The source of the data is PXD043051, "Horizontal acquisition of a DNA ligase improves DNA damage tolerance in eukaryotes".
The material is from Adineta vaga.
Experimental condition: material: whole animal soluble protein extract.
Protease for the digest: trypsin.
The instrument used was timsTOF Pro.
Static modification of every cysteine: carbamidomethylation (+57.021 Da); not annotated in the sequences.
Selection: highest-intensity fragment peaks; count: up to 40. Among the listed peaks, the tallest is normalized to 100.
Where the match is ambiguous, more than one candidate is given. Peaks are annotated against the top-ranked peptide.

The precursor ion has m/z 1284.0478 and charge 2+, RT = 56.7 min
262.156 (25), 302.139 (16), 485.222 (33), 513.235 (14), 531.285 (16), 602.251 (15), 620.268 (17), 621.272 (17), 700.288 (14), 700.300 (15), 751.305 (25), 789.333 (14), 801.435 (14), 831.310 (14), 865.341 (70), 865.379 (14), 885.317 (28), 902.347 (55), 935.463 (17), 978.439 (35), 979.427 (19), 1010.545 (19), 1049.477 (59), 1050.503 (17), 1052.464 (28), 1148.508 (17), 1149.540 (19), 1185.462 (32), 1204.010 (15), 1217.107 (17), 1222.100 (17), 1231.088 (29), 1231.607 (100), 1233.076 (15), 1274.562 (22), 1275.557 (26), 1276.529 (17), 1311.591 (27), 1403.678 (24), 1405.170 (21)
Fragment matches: 262.156: y2+ | 602.251: y5-H2O+ | 620.268: y5+ | 700.288: b7+ | 751.305: y6+ | 865.341: y7+ | 885.317: b9-NH3+ | 902.347: b9+ | 978.439: y8+ | 1049.477: y9+ | 1185.462: b12+ | 1204.010: y22-H2O++ | 1275.557: precursor-NH3++ | 1311.591: y11+
Putative peptide: AAQNAEDSDPDAAYVALNMEDNSR
Estimated confidence: 0.90
Modifications: none; Formula: C103H159N31O44S; Calculated mass: 2566.0878 Da; Error: -2.6 ppm; Cleavages seen: 10 of 23; Residues the ladder does not order: A1-D7, S8-D9, P10-A12, Y14-V15, E20-N22, S23-R24